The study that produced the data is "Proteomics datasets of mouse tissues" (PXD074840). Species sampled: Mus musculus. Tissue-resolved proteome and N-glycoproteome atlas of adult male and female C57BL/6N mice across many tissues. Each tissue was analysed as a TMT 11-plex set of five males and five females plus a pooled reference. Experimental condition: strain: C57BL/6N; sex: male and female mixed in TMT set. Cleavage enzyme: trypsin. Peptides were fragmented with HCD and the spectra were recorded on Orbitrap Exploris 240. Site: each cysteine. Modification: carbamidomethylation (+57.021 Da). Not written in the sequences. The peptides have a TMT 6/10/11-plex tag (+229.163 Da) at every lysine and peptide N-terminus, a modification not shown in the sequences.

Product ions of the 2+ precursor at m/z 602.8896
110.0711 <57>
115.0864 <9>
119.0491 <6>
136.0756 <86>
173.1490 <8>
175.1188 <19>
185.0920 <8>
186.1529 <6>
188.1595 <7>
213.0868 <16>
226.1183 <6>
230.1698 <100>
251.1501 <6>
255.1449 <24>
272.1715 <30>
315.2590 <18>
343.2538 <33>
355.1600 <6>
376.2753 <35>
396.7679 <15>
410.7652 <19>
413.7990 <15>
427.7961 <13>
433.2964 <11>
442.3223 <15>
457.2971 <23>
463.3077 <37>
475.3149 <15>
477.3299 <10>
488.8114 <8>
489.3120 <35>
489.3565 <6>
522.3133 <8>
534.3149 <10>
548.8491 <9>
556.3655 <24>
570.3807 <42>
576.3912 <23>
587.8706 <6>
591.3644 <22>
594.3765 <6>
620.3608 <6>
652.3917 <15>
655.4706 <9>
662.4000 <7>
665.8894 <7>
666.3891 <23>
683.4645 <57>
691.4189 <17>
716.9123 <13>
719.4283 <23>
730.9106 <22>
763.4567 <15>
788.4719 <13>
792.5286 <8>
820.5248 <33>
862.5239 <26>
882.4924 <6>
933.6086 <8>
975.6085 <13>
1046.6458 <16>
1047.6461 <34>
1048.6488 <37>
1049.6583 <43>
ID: LVQIHIPR
Probability: 99%
Modified residues: only the fixed ones
Formula: C53[13C]4H98N15[15N]O12
Monoisotopic mass: 1203.7655 Da
Mass error: -0.7 ppm
Protein: Alpha-1-antitrypsin 1-2 (Serpina1b, P22599)
Organism: Mus musculus
Precursor neutral mass: 1203.765 Da
Stretches of unproven order: none
Peak annotations: 230.1698 = intact tag; 683.4645 = b4; 110.0711 = imm H; 570.3807 = b3; 820.5248 = b5; 343.2538 = b1; 272.1715 = y2; 862.5239 = y7; 255.1449 = y2-NH3; 410.7652 = b5²⁺; 175.1188 = y1; 315.2590 = a1; 763.4567 = y6; 442.3223 = b2; 655.4706 = a4; 522.3133 = y4; 792.5286 = a5; 933.6086 = b6; 594.3765 = parent-NH3²⁺
Likely interfering peptide: LNYKPQEEYPDLSK, 4+, precursor 603.59. Ions: 376.2753 = y1; 457.2971 = b2; 463.3077 = y2; 576.3912 = y3; 620.3608 = b3; 691.4189 = y4; 788.4719 = y5